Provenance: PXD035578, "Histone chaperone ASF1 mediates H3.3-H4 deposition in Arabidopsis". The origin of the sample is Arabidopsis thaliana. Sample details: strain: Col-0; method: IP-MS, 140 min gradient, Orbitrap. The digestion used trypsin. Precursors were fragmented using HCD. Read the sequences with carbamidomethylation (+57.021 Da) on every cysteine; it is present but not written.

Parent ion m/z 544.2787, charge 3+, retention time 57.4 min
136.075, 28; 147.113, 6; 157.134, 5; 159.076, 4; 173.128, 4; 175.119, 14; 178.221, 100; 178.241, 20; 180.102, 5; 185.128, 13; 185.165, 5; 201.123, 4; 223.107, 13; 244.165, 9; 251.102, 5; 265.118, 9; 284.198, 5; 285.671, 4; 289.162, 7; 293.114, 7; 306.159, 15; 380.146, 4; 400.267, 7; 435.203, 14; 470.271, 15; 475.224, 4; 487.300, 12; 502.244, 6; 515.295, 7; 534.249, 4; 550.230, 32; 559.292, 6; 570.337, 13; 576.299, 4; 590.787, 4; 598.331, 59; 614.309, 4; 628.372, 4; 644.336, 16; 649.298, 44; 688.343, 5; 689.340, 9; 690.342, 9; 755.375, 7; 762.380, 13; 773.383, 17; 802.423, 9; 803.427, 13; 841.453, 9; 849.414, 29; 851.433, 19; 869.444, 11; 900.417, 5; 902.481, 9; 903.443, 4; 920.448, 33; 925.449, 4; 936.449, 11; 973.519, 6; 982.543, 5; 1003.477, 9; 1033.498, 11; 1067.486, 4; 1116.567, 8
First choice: LREAQPSSIVDEMR
Confidence: 99%
Modifications: none
Calculated monoisotopic mass: 1629.8145 Da
Precursor error: -0.1 ppm
Share of listed intensity explained: 39%
Backbone bonds with an ion: 10 of 13
From protein: Eukaryotic translation initiation factor 6-2 (EIF6-2, Q9M060)
Location: 224-237
Organism: Arabidopsis thaliana
Assigned peaks:
| m/z | ion |
|---|---|
| 175.119 | y1 |
| 306.159 | y2 |
| 435.203 | y3 |
| 470.271 | b4 |
| 550.230 | y4 |
| 570.337 | a5 |
| 598.331 | b5 |
| 649.298 | y5 |
| 762.380 | y6 |
| 841.453 | a8 |
| 849.414 | y7 |
| 851.433 | b8-H2O |
| 869.444 | b8 |
| 936.449 | y8 |
| 1033.498 | y9 |
Looks chimeric with: ASYELM(+15.99)FEEDRPK, charge 3, m/z 544.25; its peaks: y1 147.113, b2 159.076, y2 244.165, y3 400.267, y4 515.295, y5 644.336, y6 773.383, y7 920.448, y8 1067.486